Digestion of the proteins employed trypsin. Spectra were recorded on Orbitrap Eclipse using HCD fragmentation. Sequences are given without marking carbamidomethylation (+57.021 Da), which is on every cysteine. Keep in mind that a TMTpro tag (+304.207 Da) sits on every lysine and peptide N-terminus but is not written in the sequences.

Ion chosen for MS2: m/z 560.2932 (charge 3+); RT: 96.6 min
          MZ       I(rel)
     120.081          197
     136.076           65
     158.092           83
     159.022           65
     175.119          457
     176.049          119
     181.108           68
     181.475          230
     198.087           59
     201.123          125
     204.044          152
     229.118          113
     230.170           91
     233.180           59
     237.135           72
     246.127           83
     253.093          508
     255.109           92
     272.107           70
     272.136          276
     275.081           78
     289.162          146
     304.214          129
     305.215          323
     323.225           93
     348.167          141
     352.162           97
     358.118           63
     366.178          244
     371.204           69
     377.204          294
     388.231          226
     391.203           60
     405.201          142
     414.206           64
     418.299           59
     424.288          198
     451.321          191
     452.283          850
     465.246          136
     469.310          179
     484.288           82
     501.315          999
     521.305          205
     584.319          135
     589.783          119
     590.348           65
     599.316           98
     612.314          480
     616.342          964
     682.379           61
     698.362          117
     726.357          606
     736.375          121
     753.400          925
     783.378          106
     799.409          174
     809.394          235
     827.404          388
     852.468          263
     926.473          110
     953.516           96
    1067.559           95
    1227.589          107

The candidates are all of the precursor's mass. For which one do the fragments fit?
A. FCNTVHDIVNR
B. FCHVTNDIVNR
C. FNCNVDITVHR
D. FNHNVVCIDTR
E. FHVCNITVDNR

FCNTVHDIVNR, option A. Matching the b and y ions to the spectrum gives 17 for A, 10 for B, 5 for C, 3 for D and 4 for E.

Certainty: very high
Matched peaks: 175.119 y1, 289.162 y2, 388.231 y3, 501.315 y4, 616.342 y5, 753.400 y6, 377.204 y6++, 852.468 y7, 953.516 y8, 1067.559 y9, 1227.589 y10, 452.283 b1, 612.314 b2, 726.357 b3, 827.404 b4, 926.473 b5, 589.783 b7++, 158.092 y1-NH3, 272.136 y2-NH3, 371.204 y3-NH3, 484.288 y4-NH3, 599.316 y5-NH3, 736.375 y6-NH3, 809.394 b4-H2O, 424.288 a1, 584.319 a2, 698.362 a3, 799.409 a4, 201.123 internal TV, 229.118 internal DI, 237.135 internal VH, 253.093 internal HD, 275.081 internal CN, 352.162 internal VHD, 366.178 internal HDI, 465.246 internal VHDI, 120.081 imm(F), 305.215 whole tag